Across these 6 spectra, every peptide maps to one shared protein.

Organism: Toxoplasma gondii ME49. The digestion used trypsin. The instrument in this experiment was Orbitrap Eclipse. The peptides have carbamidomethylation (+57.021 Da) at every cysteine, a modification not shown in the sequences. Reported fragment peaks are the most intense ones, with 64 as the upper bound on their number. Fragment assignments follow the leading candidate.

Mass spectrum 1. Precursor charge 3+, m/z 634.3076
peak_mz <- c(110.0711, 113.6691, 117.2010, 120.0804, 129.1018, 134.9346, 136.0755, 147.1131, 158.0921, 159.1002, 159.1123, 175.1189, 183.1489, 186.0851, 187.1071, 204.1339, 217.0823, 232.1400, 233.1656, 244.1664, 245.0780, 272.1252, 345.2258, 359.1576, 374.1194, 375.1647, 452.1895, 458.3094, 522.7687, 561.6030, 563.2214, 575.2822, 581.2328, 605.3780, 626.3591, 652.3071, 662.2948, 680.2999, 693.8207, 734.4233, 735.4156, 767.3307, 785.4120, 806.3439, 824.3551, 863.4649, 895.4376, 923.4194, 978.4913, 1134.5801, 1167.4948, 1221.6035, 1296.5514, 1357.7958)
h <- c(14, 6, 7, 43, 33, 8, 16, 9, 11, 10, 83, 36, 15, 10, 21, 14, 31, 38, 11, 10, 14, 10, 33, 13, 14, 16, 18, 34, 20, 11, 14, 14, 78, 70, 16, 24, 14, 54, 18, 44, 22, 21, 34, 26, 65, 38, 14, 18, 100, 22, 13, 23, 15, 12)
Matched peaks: 175.1189 = y1; 232.1400 = y2; 345.2258 = y3; 458.3094 = y4; 605.3780 = y5; 734.4233 = y6; 863.4649 = y7; 978.4913 = y8; 1134.5801 = y10; 1221.6035 = y11; 452.1895 = b5; 581.2328 = b6; 680.2999 = b7; 767.3307 = b8; 824.3551 = b9; 923.4194 = b10; 1167.4948 = b12; 158.0921 = y1-NH3; 563.2214 = b6-H2O; 662.2948 = b7-H2O; 375.1647 = b8-H2O++; 806.3439 = b9-H2O; 652.3071 = a7; 159.1123 = int VS-CO; 187.1071 = int VS; 217.0823 = int DE-CO; 245.0780 = int DE; 272.1252 = int GVD; 359.1576 = int SGVD; 374.1194 = int DEE; 110.0711 = imm H; 120.0804 = imm F
Sequence: HGAGEEVSGVDEEFLLGR (99%)

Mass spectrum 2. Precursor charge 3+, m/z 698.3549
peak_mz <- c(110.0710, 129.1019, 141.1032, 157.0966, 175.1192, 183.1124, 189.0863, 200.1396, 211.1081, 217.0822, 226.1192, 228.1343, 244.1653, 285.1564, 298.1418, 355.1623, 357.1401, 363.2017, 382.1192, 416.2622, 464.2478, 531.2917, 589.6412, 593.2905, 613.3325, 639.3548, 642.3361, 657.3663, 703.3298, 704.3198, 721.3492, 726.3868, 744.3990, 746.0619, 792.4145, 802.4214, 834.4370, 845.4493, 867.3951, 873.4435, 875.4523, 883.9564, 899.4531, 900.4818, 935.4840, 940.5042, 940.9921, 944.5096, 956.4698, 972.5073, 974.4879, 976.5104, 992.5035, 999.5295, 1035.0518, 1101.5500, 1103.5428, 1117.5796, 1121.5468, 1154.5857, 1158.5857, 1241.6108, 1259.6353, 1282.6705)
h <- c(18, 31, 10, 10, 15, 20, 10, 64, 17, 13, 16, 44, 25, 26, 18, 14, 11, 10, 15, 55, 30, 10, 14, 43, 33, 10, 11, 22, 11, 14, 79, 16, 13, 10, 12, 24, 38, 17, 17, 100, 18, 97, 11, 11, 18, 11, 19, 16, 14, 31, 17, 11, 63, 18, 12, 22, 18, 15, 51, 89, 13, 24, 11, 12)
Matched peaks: 175.1192 = y1; 363.2017 = y3; 464.2478 = y4; 593.2905 = y5; 721.3492 = y6; 834.4370 = y7; 935.4840 = y8; 992.5035 = y9; 1121.5468 = y10; 657.3663 = b6; 744.3990 = b7; 873.4435 = b8; 972.5073 = b9; 1101.5500 = b10; 1158.5857 = b11; 1259.6353 = b12; 703.3298 = y6-H2O; 704.3198 = y6-NH3; 974.4879 = y9-H2O; 1103.5428 = y10-H2O; 639.3548 = b6-H2O; 726.3868 = b7-H2O; 1241.6108 = b12-H2O; 845.4493 = a8; 189.0863 = int TS; 217.0822 = int SE
Sequence: TRGQTLSEVEGTLQETSTR (99%)

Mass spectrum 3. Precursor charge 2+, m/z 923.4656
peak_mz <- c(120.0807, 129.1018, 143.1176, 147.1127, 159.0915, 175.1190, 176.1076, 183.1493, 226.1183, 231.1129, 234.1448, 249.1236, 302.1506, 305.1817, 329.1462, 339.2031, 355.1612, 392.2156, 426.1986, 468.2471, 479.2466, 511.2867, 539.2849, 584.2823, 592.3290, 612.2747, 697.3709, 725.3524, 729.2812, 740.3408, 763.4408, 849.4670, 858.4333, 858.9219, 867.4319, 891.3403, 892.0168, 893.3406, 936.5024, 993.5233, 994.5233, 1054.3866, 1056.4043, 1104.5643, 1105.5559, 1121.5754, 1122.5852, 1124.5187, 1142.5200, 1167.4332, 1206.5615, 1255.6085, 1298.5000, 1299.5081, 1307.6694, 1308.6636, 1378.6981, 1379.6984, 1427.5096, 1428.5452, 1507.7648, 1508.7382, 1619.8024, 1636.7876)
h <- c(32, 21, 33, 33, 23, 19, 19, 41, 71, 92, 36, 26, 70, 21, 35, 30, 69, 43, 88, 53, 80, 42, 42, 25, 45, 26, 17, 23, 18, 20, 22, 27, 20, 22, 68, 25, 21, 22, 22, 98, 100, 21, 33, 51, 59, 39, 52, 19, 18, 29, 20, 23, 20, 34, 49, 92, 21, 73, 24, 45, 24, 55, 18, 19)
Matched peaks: 147.1127 = y1; 234.1448 = y2; 305.1817 = y3; 392.2156 = y4; 479.2466 = y5; 592.3290 = y6; 849.4670 = y9; 936.5024 = y10; 993.5233 = y11; 1121.5754 = y12; 1307.6694 = y13; 1378.6981 = y14; 339.2031 = b3; 468.2471 = b4; 539.2849 = b5; 725.3524 = b6; 129.1018 = y1-H2O; 1104.5643 = y12-NH3; 183.1493 = a2; 511.2867 = a5; 697.3709 = a6; 329.1462 = int QEA; 355.1612 = int PQE; 426.1986 = int PQEA; 612.2747 = int PQEAW; 740.3408 = int PQEAWQ; 159.0915 = imm W; 994.5233 = y11 isotope; 1122.5852 = y12 isotope
Sequence: LPQEAWQGSSGLLSSASK (90%)

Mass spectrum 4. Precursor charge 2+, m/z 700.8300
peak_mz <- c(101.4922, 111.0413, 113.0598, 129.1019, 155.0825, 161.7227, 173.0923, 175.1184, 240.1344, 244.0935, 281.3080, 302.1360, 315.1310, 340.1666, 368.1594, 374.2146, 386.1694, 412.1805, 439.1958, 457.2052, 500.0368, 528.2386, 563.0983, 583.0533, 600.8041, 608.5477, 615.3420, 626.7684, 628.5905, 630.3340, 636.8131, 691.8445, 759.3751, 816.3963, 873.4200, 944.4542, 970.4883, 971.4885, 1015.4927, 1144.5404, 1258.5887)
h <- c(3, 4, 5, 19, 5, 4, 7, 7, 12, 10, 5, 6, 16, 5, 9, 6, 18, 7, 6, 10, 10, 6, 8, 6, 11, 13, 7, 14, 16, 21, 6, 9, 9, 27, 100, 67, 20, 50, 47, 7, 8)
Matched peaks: 175.1184 = y1; 374.2146 = y4; 630.3340 = y7; 759.3751 = y8; 816.3963 = y9; 873.4200 = y10; 944.4542 = y11; 1015.4927 = y12; 1144.5404 = y13; 1258.5887 = y15; 386.1694 = b5; 457.2052 = b6; 528.2386 = b7; 368.1594 = b5-H2O; 439.1958 = b6-H2O; 244.0935 = int GGE; 315.1310 = int AGGE
Sequence: AAGGEAAGGEGAQGAAR (99%)

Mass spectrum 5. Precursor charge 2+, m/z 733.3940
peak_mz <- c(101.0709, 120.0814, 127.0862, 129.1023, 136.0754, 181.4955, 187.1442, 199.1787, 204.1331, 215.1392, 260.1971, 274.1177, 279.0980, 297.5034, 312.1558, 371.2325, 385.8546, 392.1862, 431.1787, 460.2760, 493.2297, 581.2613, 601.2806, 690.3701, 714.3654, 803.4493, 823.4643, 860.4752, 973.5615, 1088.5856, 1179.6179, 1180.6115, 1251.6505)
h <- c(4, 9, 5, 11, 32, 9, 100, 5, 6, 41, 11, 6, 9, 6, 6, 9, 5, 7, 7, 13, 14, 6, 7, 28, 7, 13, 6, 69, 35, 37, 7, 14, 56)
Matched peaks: 260.1971 = y2; 460.2760 = y4; 690.3701 = y6; 803.4493 = y7; 860.4752 = y8; 973.5615 = y9; 1088.5856 = y10; 1251.6505 = y11; 215.1392 = b2; 493.2297 = b4; 129.1023 = y1-H2O; 371.2325 = y3-H2O; 187.1442 = a2; 279.0980 = int YD; 431.1787 = int TEAE; 136.0754 = imm Y
Sequence: TLYDLGITEAEIK (99%)

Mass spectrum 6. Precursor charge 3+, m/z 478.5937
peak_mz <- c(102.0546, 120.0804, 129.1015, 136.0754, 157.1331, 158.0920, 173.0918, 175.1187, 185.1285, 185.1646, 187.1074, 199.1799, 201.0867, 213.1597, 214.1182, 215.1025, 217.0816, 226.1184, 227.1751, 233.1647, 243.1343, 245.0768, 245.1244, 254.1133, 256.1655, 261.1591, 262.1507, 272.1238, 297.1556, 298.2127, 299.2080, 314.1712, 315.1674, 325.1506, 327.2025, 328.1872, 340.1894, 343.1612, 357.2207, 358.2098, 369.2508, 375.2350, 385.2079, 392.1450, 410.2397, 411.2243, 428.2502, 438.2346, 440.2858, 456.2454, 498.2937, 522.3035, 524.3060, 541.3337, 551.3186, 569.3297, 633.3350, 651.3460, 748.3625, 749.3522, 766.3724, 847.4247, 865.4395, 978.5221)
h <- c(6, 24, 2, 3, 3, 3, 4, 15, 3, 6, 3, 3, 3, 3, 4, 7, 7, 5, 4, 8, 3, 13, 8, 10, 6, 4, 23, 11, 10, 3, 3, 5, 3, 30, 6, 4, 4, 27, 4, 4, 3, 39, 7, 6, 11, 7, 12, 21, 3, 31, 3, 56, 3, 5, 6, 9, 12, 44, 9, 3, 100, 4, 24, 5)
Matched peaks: 175.1187 = y1; 262.1507 = y2; 375.2350 = y3; 522.3035 = y4; 651.3460 = y5; 766.3724 = y6; 865.4395 = y7; 978.5221 = y8; 201.0867 = b2; 272.1238 = b3; 343.1612 = b4; 456.2454 = b5; 569.3297 = b6; 158.0920 = y1-NH3; 245.1244 = y2-NH3; 357.2207 = y3-H2O; 358.2098 = y3-NH3; 633.3350 = y5-H2O; 748.3625 = y6-H2O; 749.3522 = y6-NH3; 847.4247 = y7-H2O; 254.1133 = b3-H2O; 325.1506 = b4-H2O; 438.2346 = b5-H2O; 551.3186 = b6-H2O; 102.0546 = a1; 173.0918 = a2; 315.1674 = a4; 428.2502 = a5; 541.3337 = a6; 157.1331 = int AI-CO; 185.1285 = int AI; 185.1646 = int LV-CO; 187.1074 = int VD-CO; 199.1799 = int IL-CO; 213.1597 = int LV; 214.1182 = int AAA; 215.1025 = int VD; 217.0816 = int DE-CO; 227.1751 = int IL; 233.1647 = int FL-CO; 245.0768 = int DE; 256.1655 = int AAI; 261.1591 = int FL; 298.2127 = int AIL; 327.2025 = int AAAI; 328.1872 = int LVD; 369.2508 = int AAIL; 392.1450 = int DEF; 120.0804 = imm F
Sequence: EAAAILVDEFLSR (99%)

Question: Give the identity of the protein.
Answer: RNA pseudouridine synthase superfamily protein (TGME49_306660, S8EVM2).